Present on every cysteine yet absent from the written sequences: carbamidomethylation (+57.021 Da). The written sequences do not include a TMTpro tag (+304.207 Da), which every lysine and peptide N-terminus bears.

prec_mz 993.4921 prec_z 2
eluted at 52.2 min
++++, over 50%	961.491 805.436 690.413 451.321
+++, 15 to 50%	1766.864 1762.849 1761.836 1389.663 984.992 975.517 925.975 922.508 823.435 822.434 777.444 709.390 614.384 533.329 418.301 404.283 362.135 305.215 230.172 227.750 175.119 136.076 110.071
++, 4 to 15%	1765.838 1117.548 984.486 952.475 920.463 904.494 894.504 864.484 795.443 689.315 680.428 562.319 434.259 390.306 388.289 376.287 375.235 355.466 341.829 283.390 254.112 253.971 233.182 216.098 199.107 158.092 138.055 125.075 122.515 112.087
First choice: IDSANM[Oxidation]NDDITTSLR (confidence 99%)
Modified residues: oxidation on M6
Molecular formula: C74[13C]7H137N21[15N]2O32S
Calculated monoisotopic mass: 1984.9696 Da
Precursor mass error: +0.0 ppm
Cleavages seen: 8 of 14
From protein: Exosome complex exonuclease RRP44 (DIS3, Q9Y2L1)
Position in protein: 597-611
Species: Homo sapiens
Neutral mass: 1984.970 Da
What each peak is: 961.491 is parent-64^2; 805.436 is b5; 690.413 is y6; 305.215 is whole tag; 175.119 is y1; 418.301 is b1; 1389.663 is y13-64; 777.444 is a5; 533.329 is b2; 984.992 is parent-18^2+i; 1117.548 is y10-64; 984.486 is parent-18^2; 920.463 is y8; 158.092 is y1-17; 952.475 is b6; 390.306 is a1; 375.235 is y3; 112.087 is imm(R-17)

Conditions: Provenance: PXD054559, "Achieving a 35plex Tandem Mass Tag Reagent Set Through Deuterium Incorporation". The specimen is from Homo sapiens. Conditions of this sample: material: cells. Peptides were generated by digestion with trypsin. Precursors were fragmented using HCD.